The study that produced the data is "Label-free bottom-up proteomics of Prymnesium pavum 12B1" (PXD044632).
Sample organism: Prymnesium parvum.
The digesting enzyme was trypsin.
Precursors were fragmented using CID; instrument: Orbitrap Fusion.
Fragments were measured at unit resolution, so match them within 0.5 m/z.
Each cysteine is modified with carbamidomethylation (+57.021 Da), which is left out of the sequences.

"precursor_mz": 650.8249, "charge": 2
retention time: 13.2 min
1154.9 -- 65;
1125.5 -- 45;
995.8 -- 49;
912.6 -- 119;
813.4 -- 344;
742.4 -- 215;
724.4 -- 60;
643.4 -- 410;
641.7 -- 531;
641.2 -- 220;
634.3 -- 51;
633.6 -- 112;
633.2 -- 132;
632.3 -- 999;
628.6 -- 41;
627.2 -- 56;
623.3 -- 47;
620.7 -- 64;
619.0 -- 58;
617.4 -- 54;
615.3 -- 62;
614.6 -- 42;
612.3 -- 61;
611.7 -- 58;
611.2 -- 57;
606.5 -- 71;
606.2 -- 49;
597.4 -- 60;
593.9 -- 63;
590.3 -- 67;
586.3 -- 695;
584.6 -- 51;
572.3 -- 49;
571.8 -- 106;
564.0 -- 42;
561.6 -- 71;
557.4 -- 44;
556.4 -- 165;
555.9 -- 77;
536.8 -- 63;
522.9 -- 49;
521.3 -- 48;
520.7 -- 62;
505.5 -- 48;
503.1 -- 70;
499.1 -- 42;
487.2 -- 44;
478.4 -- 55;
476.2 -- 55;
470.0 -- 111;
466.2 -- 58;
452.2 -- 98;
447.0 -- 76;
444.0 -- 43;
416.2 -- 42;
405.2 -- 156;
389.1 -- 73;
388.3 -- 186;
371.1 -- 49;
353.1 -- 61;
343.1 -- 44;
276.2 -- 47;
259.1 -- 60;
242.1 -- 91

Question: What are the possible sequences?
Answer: SATEVAVSGSQHK
Match probability: 0.99

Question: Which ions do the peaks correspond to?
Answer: 242.1: b3-18, 371.1: b4-18, 470.0: b5-18, 556.4: y5, 557.4: y5 13C, 571.8: y11^2, 641.7: prec-18^2, 643.4: y6, 724.4: y7-18, 742.4: y7, 813.4: y8, 912.6: y9, 1125.5: y11-17

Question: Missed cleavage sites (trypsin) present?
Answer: No site was missed.

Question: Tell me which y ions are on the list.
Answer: y5, y6, y7, y8, y9 and y11.

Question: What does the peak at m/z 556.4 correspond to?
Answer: m/z 556.4 is identified as y5, representing the last 5 residues (GSQHK), charge 1+.

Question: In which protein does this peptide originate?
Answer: KANL3/Tex30 alpha/beta hydrolase-like domain-containing protein (AB1Y20_005142, A0AB34J3E6), residues 417 to 429.